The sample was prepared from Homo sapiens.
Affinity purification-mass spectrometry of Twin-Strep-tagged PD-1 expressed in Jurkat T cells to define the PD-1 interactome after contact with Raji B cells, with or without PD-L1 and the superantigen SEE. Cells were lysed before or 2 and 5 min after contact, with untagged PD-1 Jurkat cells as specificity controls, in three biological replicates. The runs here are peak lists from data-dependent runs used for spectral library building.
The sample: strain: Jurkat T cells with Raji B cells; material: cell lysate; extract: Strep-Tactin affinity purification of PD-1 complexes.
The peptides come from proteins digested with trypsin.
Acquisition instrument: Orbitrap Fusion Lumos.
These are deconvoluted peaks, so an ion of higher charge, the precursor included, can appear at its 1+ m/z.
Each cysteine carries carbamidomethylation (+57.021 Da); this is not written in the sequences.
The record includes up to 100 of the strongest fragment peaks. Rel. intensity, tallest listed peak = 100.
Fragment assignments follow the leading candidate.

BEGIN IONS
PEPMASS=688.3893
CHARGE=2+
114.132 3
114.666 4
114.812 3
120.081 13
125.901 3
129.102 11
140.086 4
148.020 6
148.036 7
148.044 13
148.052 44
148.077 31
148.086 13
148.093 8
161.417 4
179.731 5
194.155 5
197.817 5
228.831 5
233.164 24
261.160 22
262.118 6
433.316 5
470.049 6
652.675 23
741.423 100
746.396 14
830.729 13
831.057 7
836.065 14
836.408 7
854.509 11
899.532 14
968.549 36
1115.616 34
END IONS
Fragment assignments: 741.423 y6, 854.509 y7 +L, 968.549 y8 +N, 1115.616 y9 +F, 261.160 b2 +FL, 233.164 a2, 262.118 internal FN, 120.081 F immonium
Candidate: FLFNLPLNIER
Estimated confidence: 90%
PTMs: none; Chemical formula: C66H102N16O16; Theoretical neutral mass: 1374.7660 Da; Explained intensity: 47%; Source protein: Exocyst complex component 2 (EXOC2, Q96KP1); Location: 282-292; Observed mass: 1374.764 Da